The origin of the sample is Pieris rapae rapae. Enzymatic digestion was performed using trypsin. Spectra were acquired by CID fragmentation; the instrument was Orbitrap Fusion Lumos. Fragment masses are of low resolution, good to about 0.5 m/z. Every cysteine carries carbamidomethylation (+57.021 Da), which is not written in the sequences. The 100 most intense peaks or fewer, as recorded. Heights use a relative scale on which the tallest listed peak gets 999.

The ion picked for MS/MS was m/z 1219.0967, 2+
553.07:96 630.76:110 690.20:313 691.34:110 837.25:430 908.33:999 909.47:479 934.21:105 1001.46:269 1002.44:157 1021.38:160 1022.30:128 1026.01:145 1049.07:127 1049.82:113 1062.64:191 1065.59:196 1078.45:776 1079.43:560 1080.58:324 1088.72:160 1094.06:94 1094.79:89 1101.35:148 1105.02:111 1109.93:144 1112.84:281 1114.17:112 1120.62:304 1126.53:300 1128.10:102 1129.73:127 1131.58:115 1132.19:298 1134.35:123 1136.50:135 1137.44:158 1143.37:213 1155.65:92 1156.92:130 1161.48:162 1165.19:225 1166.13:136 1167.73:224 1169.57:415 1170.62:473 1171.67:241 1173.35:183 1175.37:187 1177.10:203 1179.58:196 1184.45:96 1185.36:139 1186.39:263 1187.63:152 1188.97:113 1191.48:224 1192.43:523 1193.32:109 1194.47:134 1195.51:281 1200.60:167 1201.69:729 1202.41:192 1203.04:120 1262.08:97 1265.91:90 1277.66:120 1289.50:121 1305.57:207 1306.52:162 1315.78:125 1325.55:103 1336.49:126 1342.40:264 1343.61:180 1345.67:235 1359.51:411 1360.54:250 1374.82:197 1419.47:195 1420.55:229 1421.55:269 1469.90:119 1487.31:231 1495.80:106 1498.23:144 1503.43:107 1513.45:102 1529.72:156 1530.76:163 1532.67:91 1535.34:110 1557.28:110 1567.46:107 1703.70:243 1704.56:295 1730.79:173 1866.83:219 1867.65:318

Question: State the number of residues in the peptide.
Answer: Its length is 23 residues.

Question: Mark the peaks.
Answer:
ion	m/z
b6-18	553.07
y6	690.20
y6 13C	691.34
y7	837.25
y8	908.33
y8 13C	909.47
y9	1021.38
y9 13C	1022.30
y10	1078.45
y10 13C	1079.43
y21(2+)	1126.53
y11	1191.48
y12	1305.57
y12 13C	1306.52
b13	1359.51
b13 13C	1360.54
y13	1419.47
b15	1529.72
b15 13C	1530.76
y14	1532.67
y16	1703.70
y16 13C	1704.56
y17	1866.83

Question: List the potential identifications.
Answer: SVGNNVYGNINNIGIAFGNTNER
Est. probability: 99%
Other possibilities: none

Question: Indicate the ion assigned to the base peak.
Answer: For m/z 908.33, the assignment is y8: the last 8 residues (AFGNTNER), charge 1+.

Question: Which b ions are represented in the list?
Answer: b13 and b15.